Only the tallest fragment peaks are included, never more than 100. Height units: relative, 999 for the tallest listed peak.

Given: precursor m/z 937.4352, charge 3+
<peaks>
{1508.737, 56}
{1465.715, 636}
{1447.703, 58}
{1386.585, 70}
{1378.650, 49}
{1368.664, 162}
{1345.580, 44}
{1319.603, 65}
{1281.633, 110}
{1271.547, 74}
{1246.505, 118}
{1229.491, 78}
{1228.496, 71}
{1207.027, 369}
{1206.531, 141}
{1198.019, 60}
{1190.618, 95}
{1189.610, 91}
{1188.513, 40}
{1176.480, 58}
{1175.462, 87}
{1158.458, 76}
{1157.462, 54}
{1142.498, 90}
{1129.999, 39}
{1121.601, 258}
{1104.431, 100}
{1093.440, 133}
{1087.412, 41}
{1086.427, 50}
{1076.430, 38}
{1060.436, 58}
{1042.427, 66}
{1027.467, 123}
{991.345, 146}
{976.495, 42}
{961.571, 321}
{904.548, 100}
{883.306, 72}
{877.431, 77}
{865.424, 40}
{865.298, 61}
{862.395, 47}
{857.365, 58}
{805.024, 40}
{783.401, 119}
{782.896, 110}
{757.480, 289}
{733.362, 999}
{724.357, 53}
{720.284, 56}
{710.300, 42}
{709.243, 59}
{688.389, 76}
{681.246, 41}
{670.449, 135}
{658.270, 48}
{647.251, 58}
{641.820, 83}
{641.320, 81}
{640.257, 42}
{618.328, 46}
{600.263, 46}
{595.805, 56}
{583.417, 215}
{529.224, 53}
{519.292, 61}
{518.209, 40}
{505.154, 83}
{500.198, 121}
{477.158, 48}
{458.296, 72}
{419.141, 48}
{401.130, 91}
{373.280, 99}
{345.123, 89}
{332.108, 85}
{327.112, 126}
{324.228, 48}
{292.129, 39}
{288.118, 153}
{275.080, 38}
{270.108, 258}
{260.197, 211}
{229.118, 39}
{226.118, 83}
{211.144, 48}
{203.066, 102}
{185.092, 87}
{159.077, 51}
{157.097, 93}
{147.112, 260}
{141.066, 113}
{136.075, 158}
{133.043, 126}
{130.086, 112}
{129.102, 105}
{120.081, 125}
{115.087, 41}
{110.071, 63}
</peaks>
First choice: SDESVENDDLAAVPSC(+57.02)C(+57.02)GFSSPLLIK
Reliability: 0.99
Elemental formula: C118H188N30O45S2 | Theoretical neutral mass: 2809.2786 Da | Precursor error: +1.8 ppm | Residues the ladder does not order: S1-D2, N7-D9, P22-L23
Peak identities:
147.112  y1
260.197  y2
373.280  y3
583.417  y5
670.449  y6
757.480  y7
904.548  y8
961.571  y9
1121.601  y10
1281.633  y11
641.320  y11 2+
1368.664  y12
1465.715  y13
733.362  y13 2+
782.896  y14 2+
203.066  b2
332.108  b3
419.141  b4
518.209  b5
647.251  b6
991.345  b9
1104.431  b10
1175.462  b11
1246.505  b12
1345.580  b13
129.102  y1-H2O
130.086  y1-NH3
1447.703  y13-H2O
724.357  y13-H2O 2+
401.130  b4-H2O
500.198  b5-H2O
1086.427  b10-H2O
1087.412  b10-NH3
1157.462  b11-H2O
1228.496  b12-H2O
1076.430  a10
157.097  internal PS-CO
185.092  internal PS
211.144  internal PL
229.118  internal VE
292.129  internal GFS
324.228  internal PLL
327.112  internal PSC(+57.02)-H2O
345.123  internal PSC(+57.02)
505.154  internal PSC(+57.02)C(+57.02)
709.243  internal PSC(+57.02)C(+57.02)GF
120.081  immonium F
133.043  immonium C(cam)
641.820  y11 2+ iso1
783.401  y14 2+ iso1
1158.458  b11-H2O iso1
1229.491  b12-H2O iso1
Likely co-fragmented peptide: GTEIPGTGEYDKFFEDGIFSC(+57.02)VGC(+57.02)K (3+), giving b2 159.077, b3 288.118, y6 710.300, y7 857.365, y9 1027.467, y10 1142.498

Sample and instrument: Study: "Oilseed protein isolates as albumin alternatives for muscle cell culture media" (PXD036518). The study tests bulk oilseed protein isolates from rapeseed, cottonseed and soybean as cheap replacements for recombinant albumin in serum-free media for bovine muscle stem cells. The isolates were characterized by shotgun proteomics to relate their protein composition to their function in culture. Conditions of this sample: organism: Brassica napus; material: rapeseed protein isolate; extract: alkaline extraction, acid precipitation, soluble at pH 7.2, ultrafiltration 3 kDa. The peptides come from proteins digested with trypsin. Instrument: Orbitrap Exploris 480; fragmentation: HCD.